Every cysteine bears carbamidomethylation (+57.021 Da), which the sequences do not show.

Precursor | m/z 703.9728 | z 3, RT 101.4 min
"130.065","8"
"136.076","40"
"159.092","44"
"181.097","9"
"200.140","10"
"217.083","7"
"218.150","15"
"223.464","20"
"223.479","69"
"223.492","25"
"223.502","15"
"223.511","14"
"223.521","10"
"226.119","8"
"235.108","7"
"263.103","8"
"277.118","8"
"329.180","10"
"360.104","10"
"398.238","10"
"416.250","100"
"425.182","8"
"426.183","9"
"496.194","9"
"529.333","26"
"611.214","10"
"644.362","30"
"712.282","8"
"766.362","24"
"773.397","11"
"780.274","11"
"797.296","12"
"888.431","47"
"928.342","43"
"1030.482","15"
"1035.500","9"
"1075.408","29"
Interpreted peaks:
159.092 immonium W
200.140 y_2-H2O
218.150 y_2
235.108 FD-CO internal
263.103 FD internal
360.104 DED internal
398.238 y_4-H2O
416.250 y_4
426.183 MFF internal
496.194 b_4
529.333 y_5
644.362 y_6
773.397 y_7
797.296 b_6
888.431 y_8
928.342 b_7
1035.500 y_9
1075.408 b_8
Suggested sequence: WDGHWDMFFDEDLPTAK
Est. probability: 99%
PTMs: none
Theoretical neutral mass: 2108.8938 Da
Share of listed intensity explained: 57%
Bonds covered: 10 of 16
From protein: DNA-damage-repair/toleration protein DRT102 family (KK1_011097, A0A151TXM0)
Protein positions: 277-293
Taxon: Cajanus cajan
Neutral mass: 2108.897 Da

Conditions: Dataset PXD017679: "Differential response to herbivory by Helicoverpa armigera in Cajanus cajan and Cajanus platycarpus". Sample organism: Cajanus cajan. The sample: material: leaf. Digestion protease: trypsin. The instrument in this experiment was Q Exactive HF.